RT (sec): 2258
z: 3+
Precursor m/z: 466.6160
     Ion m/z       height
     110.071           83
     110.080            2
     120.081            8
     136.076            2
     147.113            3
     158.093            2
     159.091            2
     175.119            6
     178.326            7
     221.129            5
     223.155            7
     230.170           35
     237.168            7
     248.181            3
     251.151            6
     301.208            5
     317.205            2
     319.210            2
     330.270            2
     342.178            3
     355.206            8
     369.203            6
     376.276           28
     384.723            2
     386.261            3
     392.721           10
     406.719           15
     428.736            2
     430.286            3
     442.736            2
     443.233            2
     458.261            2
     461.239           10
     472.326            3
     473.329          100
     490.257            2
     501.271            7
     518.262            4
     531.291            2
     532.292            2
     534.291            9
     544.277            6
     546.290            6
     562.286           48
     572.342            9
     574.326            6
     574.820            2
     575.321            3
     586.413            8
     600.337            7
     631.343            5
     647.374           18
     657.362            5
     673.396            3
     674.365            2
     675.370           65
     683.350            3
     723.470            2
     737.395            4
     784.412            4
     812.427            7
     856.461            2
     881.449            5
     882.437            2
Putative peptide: (tmt)-AC(cam)TIHLPK(tmt)
Match probability: 99%
Close rivals: none
Molecular formula: C57[13C]8H110N14[15N]2O15S | Precursor error: -0.3 ppm | Share of listed intensity explained: 73% | Cleavages seen: 7 of 7 | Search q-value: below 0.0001 | From protein: Pre-mRNA-processing factor 39 (PRPF39, Q86UA1) | Taxon: Homo sapiens | Neutral mass: 1396.826 Da
Ions assigned: imm. H (110.071), IH-CO internal (223.155), tag ion (230.170), y2++ (237.168), IH internal (251.151), b1 (301.208), y1 (376.276), b5++ (406.719), b2 (461.239), y2 (473.329), a3 (534.291), b3-H2O (544.277), b3 (562.286), y3 (586.413), a4 (647.374), b4-H2O (657.362), b4 (675.370), y4 (723.470), b5 (812.427)

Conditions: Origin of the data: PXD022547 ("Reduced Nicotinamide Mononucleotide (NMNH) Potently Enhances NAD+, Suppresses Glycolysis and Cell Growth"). The sample material stems from Homo sapiens. The sample: material: cultured cells. The digestion used trypsin. Note that the data were acquired on Orbitrap Fusion Lumos with HCD fragmentation.